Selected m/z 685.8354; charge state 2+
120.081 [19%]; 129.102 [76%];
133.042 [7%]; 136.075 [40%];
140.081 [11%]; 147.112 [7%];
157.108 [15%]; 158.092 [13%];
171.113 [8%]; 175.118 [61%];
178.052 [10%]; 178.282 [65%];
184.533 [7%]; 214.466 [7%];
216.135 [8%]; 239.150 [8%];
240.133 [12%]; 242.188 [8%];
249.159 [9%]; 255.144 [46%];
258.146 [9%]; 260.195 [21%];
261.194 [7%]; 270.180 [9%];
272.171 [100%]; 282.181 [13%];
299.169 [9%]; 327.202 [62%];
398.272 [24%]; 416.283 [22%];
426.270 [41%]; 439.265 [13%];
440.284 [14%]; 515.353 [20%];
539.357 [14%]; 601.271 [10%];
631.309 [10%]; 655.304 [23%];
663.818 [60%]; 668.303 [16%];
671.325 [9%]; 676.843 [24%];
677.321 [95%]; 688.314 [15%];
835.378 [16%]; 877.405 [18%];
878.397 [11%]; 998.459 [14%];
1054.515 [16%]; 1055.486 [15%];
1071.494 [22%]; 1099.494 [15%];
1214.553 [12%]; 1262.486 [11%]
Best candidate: RC[+57.0215]GVQSFYTPR
Match confidence: 99%
Runners-up: none close
PTMs: carbamidomethylation on C2; Explained intensity: 41%; Backbone bonds with an ion: 7 of 10; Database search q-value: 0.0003; From protein: Centromere protein V (Cenpv, Q9CXS4); Neutral mass: 1369.656 Da
Annotation: imm. F 120.081 | imm. C(cam) 133.042 | imm. Y 136.075 | y1-H2O 157.108 | y1-NH3 158.092 | y1 175.118 | y2-NH3 255.144 | y2 272.171 | precursor-NH3++ 677.321 | b6 688.314 | b7 835.378 | b8 998.459 | y9 1054.515 | a9 1071.494 | b9 1099.494 | y10 1214.553

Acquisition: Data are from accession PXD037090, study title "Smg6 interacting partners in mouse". The biological material was derived from Mus musculus. The sample: material: chromatoid body from testis; genotype: control (Smg6 floxed, Ngn3-Cre negative); extract: DDX4 immunoprecipitation (chromatoid body isolation). Proteolysis was carried out with trypsin. MS/MS on LTQ Orbitrap Elite, fragmentation by HCD.